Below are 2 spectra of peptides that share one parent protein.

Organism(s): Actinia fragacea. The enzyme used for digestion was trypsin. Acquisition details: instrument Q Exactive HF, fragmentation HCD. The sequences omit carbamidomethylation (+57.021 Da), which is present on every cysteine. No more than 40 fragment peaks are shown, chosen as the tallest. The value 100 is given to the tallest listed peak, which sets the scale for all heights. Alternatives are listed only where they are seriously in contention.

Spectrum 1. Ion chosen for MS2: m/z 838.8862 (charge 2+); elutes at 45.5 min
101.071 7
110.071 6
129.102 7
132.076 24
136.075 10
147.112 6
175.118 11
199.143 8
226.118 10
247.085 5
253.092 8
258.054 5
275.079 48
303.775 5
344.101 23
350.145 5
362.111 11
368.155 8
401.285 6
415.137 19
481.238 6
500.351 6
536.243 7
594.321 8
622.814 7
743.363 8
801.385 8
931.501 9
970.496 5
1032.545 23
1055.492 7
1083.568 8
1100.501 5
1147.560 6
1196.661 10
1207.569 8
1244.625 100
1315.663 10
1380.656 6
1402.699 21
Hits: {"NCSAPDTGNMEVLIR": "99%"}
Ion assignments: 175.118: y1, 247.085: a2, 258.054: b2-17, 275.079: b2, 344.101: b3-18, 362.111: b3, 401.285: y3, 415.137: b4-18, 500.351: y4, 622.814: y11^2, 931.501: y8, 1032.545: y9, 1244.625: y11, 1315.663: y12, 1402.699: y13

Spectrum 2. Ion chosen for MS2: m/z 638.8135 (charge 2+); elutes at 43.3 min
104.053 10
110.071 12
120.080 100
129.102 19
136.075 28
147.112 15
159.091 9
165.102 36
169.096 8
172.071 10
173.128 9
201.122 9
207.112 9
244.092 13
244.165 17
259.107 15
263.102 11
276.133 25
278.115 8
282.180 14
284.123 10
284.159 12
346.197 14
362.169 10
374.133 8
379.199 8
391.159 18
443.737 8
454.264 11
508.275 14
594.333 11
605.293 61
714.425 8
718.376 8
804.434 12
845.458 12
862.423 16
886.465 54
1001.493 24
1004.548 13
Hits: {"FQDPALPEMTK": "99%"}
Ion assignments: 104.053: Imm-M, 120.080: Imm-F, 129.102: y1-18, 147.112: y1, 169.096: int PA, 244.092: int QD, 259.107: b2-17, 276.133: b2, 282.180: int PAL, 284.123: int DPA, 362.169: y3-17, 374.133: b3-17, 379.199: y3, 391.159: b3, 443.737: y8^2, 508.275: int PALPE, 605.293: y5, 718.376: y6, 886.465: y8, 1001.493: y9

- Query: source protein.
  Acyl-CoA dehydrogenase family member 10-like (LOC116292790, A0A6P8HTJ2, Actinia tenebrosa).

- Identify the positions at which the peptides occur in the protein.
  FQDPALPEMTK (364-374), NCSAPDTGNMEVLIR (726-740).

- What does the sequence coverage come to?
  covered=26; length=1032 residues; coverage=3%